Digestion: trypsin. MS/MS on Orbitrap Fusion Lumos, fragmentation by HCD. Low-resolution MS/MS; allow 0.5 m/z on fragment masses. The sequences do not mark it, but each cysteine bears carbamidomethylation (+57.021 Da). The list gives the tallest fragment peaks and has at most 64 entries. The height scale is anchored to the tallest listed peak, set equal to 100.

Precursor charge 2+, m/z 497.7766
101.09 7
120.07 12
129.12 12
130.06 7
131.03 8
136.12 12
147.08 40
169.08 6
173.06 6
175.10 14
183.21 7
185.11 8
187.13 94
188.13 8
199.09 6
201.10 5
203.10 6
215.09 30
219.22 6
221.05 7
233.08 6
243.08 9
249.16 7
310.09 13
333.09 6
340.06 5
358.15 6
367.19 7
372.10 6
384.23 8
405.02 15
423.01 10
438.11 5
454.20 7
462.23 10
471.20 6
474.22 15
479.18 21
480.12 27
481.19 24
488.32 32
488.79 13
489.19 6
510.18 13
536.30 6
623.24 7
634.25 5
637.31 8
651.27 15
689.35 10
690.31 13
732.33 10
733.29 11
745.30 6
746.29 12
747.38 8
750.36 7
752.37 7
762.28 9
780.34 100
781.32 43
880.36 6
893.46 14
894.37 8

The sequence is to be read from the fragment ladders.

Precursor m/z 497.7766 at 2+ works out to 993.539 Da neutral mass.

y series, reading in from the C-terminus, initial value water plus a proton (19.018):
y1 147.08: +128.06 = K/Q
y2 310.09: +163.01 = Y
y4 536.30: +226.21 = possibly E + P, or L/I + L/I (order not shown)
y5 651.27: +114.97 = D
y6 780.34: +129.07 = E
y7 893.46: +113.12 = L/I
The gap from the last y ion to the whole peptide (MH+) is 101.09, which corresponds to T

What the steps support is TLED(226.21 Da)Y(K/Q); they leave the rest open. L = Leu or Ile.

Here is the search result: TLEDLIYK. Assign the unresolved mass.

- LI: calculated 226.168, observed 226.21
Calculated mass 993.538 Da; observed 993.539 Da.

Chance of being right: 99%
Assignments:
* 129.12 = y1-H2O
* 136.12 = immonium Y
* 147.08 = y1
* 187.13 = a2
* 215.09 = b2
* 310.09 = y2
* 488.32 = p-H2O++
* 536.30 = y4
* 634.25 = y5-NH3
* 651.27 = y5
* 780.34 = y6
* 781.32 = y6 isotope
* 893.46 = y7
* 894.37 = y7 isotope